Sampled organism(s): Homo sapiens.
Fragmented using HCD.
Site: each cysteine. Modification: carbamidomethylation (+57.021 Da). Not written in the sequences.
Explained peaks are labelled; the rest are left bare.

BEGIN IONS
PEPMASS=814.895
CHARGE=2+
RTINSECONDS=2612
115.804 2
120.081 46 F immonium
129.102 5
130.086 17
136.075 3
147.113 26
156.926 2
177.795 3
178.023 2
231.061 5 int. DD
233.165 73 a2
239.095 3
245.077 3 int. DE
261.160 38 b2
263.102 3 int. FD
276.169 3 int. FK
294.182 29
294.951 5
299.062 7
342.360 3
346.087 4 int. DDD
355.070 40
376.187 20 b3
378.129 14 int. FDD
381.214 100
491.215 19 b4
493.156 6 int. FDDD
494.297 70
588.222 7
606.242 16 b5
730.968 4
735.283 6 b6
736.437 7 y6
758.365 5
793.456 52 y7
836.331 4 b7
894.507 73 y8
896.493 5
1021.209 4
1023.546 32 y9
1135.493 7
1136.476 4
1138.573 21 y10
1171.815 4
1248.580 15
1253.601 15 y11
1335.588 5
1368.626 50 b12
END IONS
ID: LFDDDETGKISFKN
Estimated confidence: 99%
Other contenders: none
PTMs: none | Molecular formula: C72H109N17O26 | Bond coverage: 8 of 13 | Precursor neutral mass: 1627.775 Da | Order not fixed by the main ion series: L1-F2, K9-F12, K13-N14